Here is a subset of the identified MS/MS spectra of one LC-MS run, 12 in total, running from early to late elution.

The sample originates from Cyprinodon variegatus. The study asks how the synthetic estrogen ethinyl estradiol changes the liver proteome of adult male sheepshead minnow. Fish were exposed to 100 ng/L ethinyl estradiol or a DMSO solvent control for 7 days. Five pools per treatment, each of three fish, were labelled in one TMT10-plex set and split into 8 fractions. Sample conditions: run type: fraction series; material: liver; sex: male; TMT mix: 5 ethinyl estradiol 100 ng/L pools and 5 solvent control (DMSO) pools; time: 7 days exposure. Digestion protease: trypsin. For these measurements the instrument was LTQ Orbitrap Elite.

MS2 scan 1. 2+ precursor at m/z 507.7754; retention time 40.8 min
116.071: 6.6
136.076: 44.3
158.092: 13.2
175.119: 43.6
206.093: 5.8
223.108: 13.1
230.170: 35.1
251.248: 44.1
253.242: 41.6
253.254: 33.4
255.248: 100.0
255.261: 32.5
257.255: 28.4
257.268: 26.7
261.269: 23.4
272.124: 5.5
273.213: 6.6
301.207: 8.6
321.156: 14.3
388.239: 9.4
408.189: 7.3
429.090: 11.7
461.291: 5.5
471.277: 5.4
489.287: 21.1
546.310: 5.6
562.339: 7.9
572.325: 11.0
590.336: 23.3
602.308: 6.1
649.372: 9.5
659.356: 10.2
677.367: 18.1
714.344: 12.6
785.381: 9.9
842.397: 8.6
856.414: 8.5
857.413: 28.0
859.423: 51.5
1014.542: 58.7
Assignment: [TMT6plex]-ASTTSYR 99%
Precursor error: +1.8 ppm | Order taken from the database: none
Peak labels:
m/z 136.076: immonium Y
m/z 158.092: y1-NH3+
m/z 175.119: y1+
m/z 230.170: cleaved tag
m/z 273.213: a1+
m/z 301.207: b1+
m/z 321.156: y2-NH3+
m/z 388.239: b2+
m/z 408.189: y3-NH3+
m/z 461.291: a3+
m/z 471.277: b3-H2O+
m/z 489.287: b3+
m/z 562.339: a4+
m/z 572.325: b4-H2O+
m/z 590.336: b4+
m/z 649.372: a5+
m/z 659.356: b5-H2O+
m/z 677.367: b5+
m/z 714.344: y6+
m/z 1014.542: precursor+

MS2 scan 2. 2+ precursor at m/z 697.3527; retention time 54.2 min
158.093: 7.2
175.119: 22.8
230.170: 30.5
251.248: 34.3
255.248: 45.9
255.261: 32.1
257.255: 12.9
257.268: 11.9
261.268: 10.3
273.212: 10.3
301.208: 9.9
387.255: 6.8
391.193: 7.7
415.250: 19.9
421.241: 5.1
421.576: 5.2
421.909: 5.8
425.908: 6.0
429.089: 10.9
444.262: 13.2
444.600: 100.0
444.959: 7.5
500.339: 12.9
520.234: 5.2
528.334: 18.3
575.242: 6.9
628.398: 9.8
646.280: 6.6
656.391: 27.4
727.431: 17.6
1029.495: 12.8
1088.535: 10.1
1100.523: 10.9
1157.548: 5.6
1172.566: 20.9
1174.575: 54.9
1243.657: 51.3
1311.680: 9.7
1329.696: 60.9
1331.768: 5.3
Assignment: [TMT6plex]-ANLQAM[Oxidation]ESER 99%
Precursor error: +2.7 ppm | Order taken from the database: S8-E9
Peak labels:
m/z 158.093: y1-NH3+
m/z 175.119: y1+
m/z 230.170: cleaved tag
m/z 273.212: a1+
m/z 301.208: b1+
m/z 387.255: a2+
m/z 391.193: y3+
m/z 415.250: b2+
m/z 500.339: a3+
m/z 520.234: y4+
m/z 528.334: b3+
m/z 628.398: a4+
m/z 656.391: b4+
m/z 727.431: b5+
m/z 1029.495: y9-CH4SO+

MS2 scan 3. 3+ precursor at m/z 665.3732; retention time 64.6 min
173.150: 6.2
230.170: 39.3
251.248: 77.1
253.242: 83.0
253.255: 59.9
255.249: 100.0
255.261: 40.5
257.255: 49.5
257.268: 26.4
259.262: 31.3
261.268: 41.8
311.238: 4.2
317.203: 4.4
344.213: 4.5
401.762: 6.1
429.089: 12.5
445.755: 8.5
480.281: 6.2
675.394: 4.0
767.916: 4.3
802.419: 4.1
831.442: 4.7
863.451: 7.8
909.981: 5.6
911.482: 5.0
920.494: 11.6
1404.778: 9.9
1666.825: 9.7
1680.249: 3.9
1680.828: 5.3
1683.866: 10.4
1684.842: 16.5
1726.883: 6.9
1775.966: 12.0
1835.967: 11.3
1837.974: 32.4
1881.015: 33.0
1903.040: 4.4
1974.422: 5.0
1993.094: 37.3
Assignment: [TMT6plex]-NK[TMT6plex]EEENK[TMT6plex]ESSI 90%
Precursor error: +2.1 ppm | Order taken from the database: K2-E4, E5-S9, S10-I11
Peak labels:
m/z 230.170: cleaved tag
m/z 344.213: b1+
m/z 480.281: b4++
m/z 1775.966: b9+

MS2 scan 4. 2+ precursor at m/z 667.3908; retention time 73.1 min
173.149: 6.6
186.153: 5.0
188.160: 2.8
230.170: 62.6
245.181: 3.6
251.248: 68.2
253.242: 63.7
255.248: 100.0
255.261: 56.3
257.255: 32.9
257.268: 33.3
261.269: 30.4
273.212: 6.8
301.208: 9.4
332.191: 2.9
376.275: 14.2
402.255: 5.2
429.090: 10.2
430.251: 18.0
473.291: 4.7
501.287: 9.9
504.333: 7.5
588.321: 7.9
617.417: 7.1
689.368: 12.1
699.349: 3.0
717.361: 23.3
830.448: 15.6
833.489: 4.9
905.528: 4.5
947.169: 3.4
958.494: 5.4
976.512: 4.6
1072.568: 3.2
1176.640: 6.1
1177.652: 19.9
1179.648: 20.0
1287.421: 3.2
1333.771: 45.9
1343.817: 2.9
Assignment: [TMT6plex]-AEASELQK[TMT6plex] 99%
Precursor error: +1.2 ppm | Order taken from the database: none
Peak labels:
m/z 230.170: cleaved tag
m/z 273.212: a1+
m/z 301.208: b1+
m/z 376.275: y1+
m/z 402.255: a2+
m/z 430.251: b2+
m/z 473.291: a3+
m/z 501.287: b3+
m/z 504.333: y2+
m/z 588.321: b4+
m/z 617.417: y3+
m/z 689.368: a5+
m/z 699.349: b5-H2O+
m/z 717.361: b5+
m/z 830.448: b6+
m/z 833.489: y5+
m/z 958.494: b7+
m/z 1333.771: precursor+

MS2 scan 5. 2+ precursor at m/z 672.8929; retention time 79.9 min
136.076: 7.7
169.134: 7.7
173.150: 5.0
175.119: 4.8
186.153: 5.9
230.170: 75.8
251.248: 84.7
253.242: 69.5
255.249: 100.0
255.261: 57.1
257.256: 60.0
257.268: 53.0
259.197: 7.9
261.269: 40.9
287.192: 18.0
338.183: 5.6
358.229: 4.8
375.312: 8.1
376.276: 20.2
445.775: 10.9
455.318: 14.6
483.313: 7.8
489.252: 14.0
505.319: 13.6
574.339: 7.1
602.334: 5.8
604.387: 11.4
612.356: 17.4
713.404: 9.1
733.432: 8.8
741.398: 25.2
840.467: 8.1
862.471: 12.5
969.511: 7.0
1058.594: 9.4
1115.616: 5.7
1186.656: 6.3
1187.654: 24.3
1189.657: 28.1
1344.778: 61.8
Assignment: [TMT6plex]-GPVEEVEK[TMT6plex] 99%
Precursor error: +0.8 ppm | Order taken from the database: P2-V3
Peak labels:
m/z 230.170: cleaved tag
m/z 259.197: a1+
m/z 287.192: b1+
m/z 376.276: y1+
m/z 455.318: a3+
m/z 483.313: b3+
m/z 505.319: y2+
m/z 604.387: y3+
m/z 612.356: b4+
m/z 713.404: a5+
m/z 733.432: y4+
m/z 741.398: b5+
m/z 840.467: b6+
m/z 862.471: y5+
m/z 969.511: b7+
m/z 1058.594: y7+
m/z 1344.778: precursor+

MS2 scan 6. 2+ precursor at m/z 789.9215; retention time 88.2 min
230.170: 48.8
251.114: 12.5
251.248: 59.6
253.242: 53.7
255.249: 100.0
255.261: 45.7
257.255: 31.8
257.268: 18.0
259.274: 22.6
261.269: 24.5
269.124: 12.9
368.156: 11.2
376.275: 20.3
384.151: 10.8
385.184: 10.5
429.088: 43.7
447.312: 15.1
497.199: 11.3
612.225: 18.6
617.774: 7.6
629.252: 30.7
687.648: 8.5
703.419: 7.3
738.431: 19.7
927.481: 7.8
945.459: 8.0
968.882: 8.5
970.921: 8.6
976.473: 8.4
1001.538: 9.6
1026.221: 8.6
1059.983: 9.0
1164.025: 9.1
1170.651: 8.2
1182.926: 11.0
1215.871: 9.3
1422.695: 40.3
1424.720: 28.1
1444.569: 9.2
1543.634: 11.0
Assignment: [Acetyl]-GEREDLVYQAK[TMT6plex] 99%
Precursor error: +2.0 ppm | Order taken from the database: G1-R3, E4-D5, L6-V7, Y8-Q9
Peak labels:
m/z 230.170: cleaved tag
m/z 368.156: b3-NH3+
m/z 376.275: y1+
m/z 385.184: b3+
m/z 447.312: y2+
m/z 497.199: b4-NH3+
m/z 612.225: b5-NH3+
m/z 629.252: b5+
m/z 738.431: y4+

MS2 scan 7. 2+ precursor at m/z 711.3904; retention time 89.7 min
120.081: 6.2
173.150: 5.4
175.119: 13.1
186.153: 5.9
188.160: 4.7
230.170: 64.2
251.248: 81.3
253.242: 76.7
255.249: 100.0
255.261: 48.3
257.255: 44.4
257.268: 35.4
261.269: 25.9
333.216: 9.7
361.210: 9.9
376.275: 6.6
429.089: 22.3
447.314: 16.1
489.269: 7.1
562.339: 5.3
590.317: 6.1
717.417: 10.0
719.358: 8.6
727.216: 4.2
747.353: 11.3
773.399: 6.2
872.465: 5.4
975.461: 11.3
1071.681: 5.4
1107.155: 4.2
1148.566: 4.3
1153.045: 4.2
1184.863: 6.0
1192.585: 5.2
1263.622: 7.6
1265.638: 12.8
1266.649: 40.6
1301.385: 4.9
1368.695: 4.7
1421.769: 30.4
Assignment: [TMT6plex]-MQEELDAK[TMT6plex] 90%
Precursor error: +1.7 ppm | Order taken from the database: none
Peak labels:
m/z 230.170: cleaved tag
m/z 333.216: a1+
m/z 361.210: b1+
m/z 376.275: y1+
m/z 447.314: y2+
m/z 489.269: b2+
m/z 562.339: y3+
m/z 590.317: a3+
m/z 719.358: a4+
m/z 747.353: b4+
m/z 975.461: b6+
m/z 1421.769: precursor+

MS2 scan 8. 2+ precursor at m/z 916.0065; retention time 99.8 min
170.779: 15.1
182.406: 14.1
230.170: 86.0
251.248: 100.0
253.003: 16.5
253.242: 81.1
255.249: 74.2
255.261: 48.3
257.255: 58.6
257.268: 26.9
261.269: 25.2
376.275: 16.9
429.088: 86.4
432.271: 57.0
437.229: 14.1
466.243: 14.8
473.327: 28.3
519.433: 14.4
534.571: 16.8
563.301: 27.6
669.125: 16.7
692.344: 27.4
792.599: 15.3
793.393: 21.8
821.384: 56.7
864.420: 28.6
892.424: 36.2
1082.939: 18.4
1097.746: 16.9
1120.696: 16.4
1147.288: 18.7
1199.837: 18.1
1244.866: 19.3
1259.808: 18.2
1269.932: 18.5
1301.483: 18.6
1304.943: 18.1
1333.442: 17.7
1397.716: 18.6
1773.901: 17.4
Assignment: [TMT6plex]-FADEEAPVAAQPK[TMT6plex] 99%
Precursor error: +3.0 ppm | Order taken from the database: F1-D3, P7-Q11
Peak labels:
m/z 230.170: cleaved tag
m/z 376.275: y1+
m/z 473.327: y2+
m/z 563.301: b3+
m/z 692.344: b4+
m/z 793.393: a5+
m/z 821.384: b5+
m/z 892.424: b6+

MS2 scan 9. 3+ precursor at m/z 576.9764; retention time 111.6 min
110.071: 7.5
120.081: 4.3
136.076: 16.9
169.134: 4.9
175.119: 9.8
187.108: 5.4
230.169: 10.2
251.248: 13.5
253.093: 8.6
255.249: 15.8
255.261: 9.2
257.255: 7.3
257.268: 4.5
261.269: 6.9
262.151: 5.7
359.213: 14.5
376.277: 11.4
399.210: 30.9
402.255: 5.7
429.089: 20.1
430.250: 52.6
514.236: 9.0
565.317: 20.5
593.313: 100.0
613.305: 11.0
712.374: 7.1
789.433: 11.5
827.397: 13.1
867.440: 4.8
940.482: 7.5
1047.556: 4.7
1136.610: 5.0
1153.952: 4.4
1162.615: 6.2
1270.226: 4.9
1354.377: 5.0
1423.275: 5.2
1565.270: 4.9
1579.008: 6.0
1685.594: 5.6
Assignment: [TMT6plex]-EAYPVLDVVDHSR 99%
Precursor error: +1.6 ppm | Order taken from the database: P4-V5
Peak labels:
m/z 110.071: immonium H
m/z 136.076: immonium Y
m/z 175.119: y1+
m/z 230.169: cleaved tag
m/z 253.093: internal-DH
m/z 262.151: y2+
m/z 359.213: b1+
m/z 399.210: y3+
m/z 402.255: a2+
m/z 430.250: b2+
m/z 514.236: y4+
m/z 565.317: a3+
m/z 593.313: b3+
m/z 613.305: y5+
m/z 712.374: y6+
m/z 789.433: b5+
m/z 827.397: y7+
m/z 940.482: y8+
m/z 1136.610: y10+

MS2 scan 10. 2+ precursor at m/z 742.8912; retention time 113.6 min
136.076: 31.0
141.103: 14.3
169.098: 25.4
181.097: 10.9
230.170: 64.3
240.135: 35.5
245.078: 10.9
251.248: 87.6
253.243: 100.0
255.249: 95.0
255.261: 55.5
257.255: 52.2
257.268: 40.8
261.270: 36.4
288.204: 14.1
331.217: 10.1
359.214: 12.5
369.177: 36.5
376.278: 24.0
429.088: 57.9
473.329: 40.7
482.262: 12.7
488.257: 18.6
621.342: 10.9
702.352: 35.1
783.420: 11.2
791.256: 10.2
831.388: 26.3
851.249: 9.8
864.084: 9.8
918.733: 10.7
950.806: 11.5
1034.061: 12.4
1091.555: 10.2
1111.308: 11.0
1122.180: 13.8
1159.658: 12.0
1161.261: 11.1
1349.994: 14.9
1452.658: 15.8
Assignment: [TMT6plex]-EEVDEFMK[TMT6plex] 90%
Precursor error: +3.0 ppm | Order taken from the database: V3-D4, F6-M7
Peak labels:
m/z 230.170: cleaved tag
m/z 331.217: a1+
m/z 359.214: b1+
m/z 376.278: y1+
m/z 488.257: b2+
m/z 702.352: b4+
m/z 783.420: y4+
m/z 831.388: b5+

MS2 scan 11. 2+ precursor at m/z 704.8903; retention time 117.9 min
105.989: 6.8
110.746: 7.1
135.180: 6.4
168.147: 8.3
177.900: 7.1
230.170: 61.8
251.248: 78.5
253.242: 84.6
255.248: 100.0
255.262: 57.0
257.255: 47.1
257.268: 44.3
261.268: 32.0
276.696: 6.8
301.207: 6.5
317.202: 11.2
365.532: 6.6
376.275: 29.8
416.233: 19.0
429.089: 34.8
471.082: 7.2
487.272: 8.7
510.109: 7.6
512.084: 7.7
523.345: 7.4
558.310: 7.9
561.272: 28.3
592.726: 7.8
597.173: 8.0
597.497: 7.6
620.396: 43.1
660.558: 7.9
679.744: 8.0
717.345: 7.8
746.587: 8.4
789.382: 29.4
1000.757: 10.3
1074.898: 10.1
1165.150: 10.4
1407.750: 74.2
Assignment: [TMT6plex]-SEDLDPFK[TMT6plex] 98%
Precursor error: +0.6 ppm | Order taken from the database: E2-D3, L4-D5
Peak labels:
m/z 230.170: cleaved tag
m/z 317.202: b1+
m/z 376.275: y1+
m/z 523.345: y2+
m/z 561.272: b3+
m/z 620.396: y3+
m/z 789.382: b5+

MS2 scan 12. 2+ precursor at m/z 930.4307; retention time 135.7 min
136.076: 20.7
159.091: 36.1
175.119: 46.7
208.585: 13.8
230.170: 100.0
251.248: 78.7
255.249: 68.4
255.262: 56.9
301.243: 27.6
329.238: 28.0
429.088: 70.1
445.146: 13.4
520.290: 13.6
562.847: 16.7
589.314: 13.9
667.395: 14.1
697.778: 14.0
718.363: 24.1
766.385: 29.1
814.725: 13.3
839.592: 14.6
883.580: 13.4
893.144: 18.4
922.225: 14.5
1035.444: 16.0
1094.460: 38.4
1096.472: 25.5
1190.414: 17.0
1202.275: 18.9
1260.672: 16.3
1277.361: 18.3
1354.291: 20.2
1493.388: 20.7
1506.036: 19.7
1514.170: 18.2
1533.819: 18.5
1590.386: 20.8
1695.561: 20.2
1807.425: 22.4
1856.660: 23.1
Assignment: [TMT6plex]-VMEETC[Carbamidomethyl]DYLWER 90%
Precursor error: +1.9 ppm | Order taken from the database: M2-E3, T5-D7, Y8-E11
Peak labels:
m/z 136.076: immonium Y
m/z 159.091: immonium W
m/z 175.119: y1+
m/z 230.170: cleaved tag
m/z 301.243: a1+
m/z 329.238: b1+
m/z 589.314: b3+
m/z 718.363: b4+
m/z 766.385: y5+
m/z 1094.460: b7+